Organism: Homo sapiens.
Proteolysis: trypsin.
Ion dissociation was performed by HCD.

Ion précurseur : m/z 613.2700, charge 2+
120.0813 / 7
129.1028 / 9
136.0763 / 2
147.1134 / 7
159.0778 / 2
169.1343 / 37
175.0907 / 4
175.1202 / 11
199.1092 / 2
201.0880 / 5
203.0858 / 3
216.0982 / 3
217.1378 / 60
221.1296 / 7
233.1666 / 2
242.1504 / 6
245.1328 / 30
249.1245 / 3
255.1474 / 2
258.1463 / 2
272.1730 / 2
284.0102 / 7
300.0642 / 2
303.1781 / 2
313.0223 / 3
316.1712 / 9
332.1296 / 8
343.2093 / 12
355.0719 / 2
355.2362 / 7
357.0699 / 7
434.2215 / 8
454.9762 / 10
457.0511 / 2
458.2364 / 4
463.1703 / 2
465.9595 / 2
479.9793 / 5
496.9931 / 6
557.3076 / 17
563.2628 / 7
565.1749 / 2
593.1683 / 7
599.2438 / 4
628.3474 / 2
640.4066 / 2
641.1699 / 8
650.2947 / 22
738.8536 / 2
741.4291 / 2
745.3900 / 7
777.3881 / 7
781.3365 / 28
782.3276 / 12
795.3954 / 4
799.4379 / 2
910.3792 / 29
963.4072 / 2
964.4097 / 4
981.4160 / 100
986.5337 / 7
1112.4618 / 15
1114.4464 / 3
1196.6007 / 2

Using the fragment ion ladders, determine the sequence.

The neutral mass of the precursor (m/z 613.2700, 2+) is 1224.525 Da.

We read the y series from the C-terminus, starting from water plus a proton (19.018):
y1 175.1202: +156.1024 = R
y2 303.1781: +128.0579 = Q
y3 434.2215: +131.0434 = M
y4 563.2628: +129.0413 = E
y5 650.2947: +87.0319 = S
y6 781.3365: +131.0418 = M
y7 910.3792: +129.0427 = possibly E
y8 981.4160: +71.0368 = A
y9 1112.4618: +131.0458 = M
Step from the final y ion to the whole peptide (MH+): 113.07 = L/I

We read the b series from the N-terminus, starting from a proton (1.007):
b2 245.1328: +244.1255 = a gap (could be F + P, or L/I + M, in either order)
b3 316.1712: +71.0384 = A

Together the steps give LMA{129.0427}MSEMQR, with each open stretch written as its mass. Any L could be I.

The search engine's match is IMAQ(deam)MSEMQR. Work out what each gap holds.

The gap of 129.0427 is Q(deam), calculated 129.043.
The peptide's calculated mass is 1224.530 Da.

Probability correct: 0.90
Interpreted peaks:
175.12 y1
303.18 y2
434.22 y3
563.26 y4
650.29 y5
781.34 y6
910.38 y7
981.42 y8
1112.46 y9
245.13 b2
316.17 b3
963.41 y8-H2O
217.14 a2
175.09 int(MA-CO)
201.09 int(AQ(deam))
203.09 int(MA)
332.13 int(MAQ(deam))
463.17 int(MAQ(deam)M)